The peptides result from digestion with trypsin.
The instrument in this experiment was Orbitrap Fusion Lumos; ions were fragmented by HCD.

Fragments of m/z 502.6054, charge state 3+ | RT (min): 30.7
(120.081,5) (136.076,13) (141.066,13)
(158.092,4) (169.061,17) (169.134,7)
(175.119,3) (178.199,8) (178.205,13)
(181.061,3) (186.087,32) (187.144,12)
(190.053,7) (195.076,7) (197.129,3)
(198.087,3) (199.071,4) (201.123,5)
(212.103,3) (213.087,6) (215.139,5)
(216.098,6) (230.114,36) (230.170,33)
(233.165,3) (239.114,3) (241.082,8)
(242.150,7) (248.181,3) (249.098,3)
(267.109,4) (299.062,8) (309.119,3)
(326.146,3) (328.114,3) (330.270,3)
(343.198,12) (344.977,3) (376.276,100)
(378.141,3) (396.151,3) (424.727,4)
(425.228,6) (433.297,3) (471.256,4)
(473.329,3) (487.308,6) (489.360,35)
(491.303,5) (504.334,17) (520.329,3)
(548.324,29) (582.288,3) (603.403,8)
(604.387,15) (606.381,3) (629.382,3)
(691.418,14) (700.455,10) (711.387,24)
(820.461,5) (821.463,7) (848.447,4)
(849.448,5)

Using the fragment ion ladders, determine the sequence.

A neutral mass of 1504.794 Da follows from the precursor at m/z 502.6054 with charge 3+.

y ions: C-terminus first, starting mass water plus a proton (19.018):
y1 376.276: +357.258 = K(+229.16)
y2 489.360: +113.084 = L/I
y3 604.387: +115.027 = D
y4 691.418: +87.031 = S
y5 820.461: +129.043 = E
Delta mass, final y ion to intact peptide (MH+): 685.34 = a gap that this step does not resolve

From a start of one proton (1.007), the b ions read from the N-terminal end:
b2 230.114: +229.107 = possibly Q + T (order not shown)
b3 343.198: +113.084 = L/I
b4 471.256: +128.058 = Q

Given the precursor mass, the b ion at 471.256 and the y ion at 820.461 break bonds that are 215.09 apart: possibly N + T, or Q + S (order not shown)

Together the steps give [gap 229.107]LQ[gap 215.09]ESDLK[TMT6plex], with each open stretch written as its mass. I and L are not distinguished.

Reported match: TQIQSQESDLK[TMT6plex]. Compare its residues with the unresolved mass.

TQ weighs 229.106, for the gap of 229.107.
SQ weighs 215.091, for the gap of 215.09.
The peptide's calculated mass is 1504.794 Da.

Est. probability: 99%
Labelled peaks:
b2-H2O 212.103
b2-NH3 213.087
b2 230.114
whole tag 230.170
b3 343.198
y1 376.276
b4 471.256
y2 489.360
y3 604.387
y4 691.418
y5 820.461